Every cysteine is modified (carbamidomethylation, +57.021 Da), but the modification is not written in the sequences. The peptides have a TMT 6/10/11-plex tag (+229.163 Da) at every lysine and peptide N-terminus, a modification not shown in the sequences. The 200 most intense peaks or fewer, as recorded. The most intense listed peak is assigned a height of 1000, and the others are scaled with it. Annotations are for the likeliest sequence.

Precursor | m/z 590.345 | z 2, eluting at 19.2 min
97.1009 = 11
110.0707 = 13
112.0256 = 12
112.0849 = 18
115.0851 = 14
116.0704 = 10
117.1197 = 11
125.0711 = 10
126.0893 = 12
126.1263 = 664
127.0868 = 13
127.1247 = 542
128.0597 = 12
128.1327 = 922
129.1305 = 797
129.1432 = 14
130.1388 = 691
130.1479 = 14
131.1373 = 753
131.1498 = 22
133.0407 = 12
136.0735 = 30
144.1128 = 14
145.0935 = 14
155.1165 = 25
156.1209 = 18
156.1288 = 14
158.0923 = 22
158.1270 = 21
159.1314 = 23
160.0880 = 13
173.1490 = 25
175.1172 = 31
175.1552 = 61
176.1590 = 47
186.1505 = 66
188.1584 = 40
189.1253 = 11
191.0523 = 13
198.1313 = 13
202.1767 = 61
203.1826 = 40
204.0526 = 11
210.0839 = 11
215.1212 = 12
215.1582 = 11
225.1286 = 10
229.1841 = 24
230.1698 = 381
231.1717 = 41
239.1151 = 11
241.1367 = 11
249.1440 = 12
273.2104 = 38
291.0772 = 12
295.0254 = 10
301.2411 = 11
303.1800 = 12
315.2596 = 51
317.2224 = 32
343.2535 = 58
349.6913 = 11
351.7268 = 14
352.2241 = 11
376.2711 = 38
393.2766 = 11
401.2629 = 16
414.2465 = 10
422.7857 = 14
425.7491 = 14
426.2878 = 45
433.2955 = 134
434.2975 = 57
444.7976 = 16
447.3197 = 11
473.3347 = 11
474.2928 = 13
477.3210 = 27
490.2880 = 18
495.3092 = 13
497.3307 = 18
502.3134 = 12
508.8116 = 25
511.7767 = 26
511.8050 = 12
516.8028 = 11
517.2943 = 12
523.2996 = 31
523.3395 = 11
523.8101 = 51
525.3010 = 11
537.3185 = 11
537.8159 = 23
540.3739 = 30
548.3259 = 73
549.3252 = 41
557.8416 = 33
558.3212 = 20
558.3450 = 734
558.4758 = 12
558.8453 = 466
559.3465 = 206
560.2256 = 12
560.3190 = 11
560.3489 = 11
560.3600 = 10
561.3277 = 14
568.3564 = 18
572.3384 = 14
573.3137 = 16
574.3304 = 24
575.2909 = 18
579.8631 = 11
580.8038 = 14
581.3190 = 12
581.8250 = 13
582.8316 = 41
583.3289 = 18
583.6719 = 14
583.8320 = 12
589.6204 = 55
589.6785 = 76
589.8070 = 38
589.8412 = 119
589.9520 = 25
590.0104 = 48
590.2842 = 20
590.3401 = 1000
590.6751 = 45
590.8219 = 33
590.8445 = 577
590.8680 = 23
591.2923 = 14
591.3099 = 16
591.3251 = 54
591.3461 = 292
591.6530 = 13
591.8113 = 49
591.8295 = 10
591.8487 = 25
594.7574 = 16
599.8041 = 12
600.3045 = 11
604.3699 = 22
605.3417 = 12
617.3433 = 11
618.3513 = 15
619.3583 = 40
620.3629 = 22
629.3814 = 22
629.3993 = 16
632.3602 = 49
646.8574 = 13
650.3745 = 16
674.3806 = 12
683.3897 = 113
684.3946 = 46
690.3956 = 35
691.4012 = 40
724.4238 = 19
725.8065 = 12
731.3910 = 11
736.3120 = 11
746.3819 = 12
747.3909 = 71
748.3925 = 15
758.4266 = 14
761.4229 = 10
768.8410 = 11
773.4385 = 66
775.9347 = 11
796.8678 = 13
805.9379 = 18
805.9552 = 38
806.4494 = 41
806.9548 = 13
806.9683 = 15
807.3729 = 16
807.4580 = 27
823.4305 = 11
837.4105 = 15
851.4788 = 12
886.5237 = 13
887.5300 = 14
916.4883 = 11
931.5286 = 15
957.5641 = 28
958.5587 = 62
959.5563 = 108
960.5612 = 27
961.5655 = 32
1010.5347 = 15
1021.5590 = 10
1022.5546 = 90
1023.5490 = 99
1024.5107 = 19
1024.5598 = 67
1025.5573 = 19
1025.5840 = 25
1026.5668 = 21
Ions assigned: y1+ (376.27), y2+ (433.30), y3+ (548.33), y4+ (619.36), y5+ (690.40), b1+ (343.25), b2+ (490.29), b3+ (561.33), b4+ (632.36), b5+ (747.39), b2-CH4SO+ (426.29), b5-CH4SO+ (683.39), a1+ (315.26), a4+ (604.37), parent-CH4SO++ (558.35), parent-NH3++ (581.83), parent++ (590.34), cleaved tag (230.17), reporter (126.13), reporter (127.12), reporter (128.13), reporter (129.13), reporter (129.14), reporter (130.14), reporter (130.15), reporter (131.14), reporter (131.15), cleaved tag isotope (231.17), y2+ isotope (434.30), y3+ isotope (549.33), parent-CH4SO++ isotope (558.85), parent-CH4SO++ 2nd isotope (559.35), parent++ isotope (590.84), y4+ isotope (620.36), b5-CH4SO+ isotope (684.39), b5+ isotope (748.39)
Likeliest peptide: LM(ox)AAN(deam)GK
Match confidence: 80%
Other candidates: another sequence or form (prob. 20%)
Observed mass: 1178.675 Da

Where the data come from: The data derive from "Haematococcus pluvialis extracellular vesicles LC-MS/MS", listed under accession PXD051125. EVs isolated from culture medium; proteins extracted with an exosome protein kit, reduced with DTT, alkylated with iodoacetamide, trypsin digested, C18 desalted, TMT labelled, HPLC fractionated, LC-MS/MS, MaxQuant. The sample: organism: Haematococcus pluvialis; material: extracellular vesicles from culture medium; treatment: high light (350 µmol/m2/s) and sodium acetate (45 mM) stress; extract: exosome protein extraction kit, tryptic peptides; method: TMT labelling, HPLC fractionation, LC-MS/MS. Digestion: trypsin.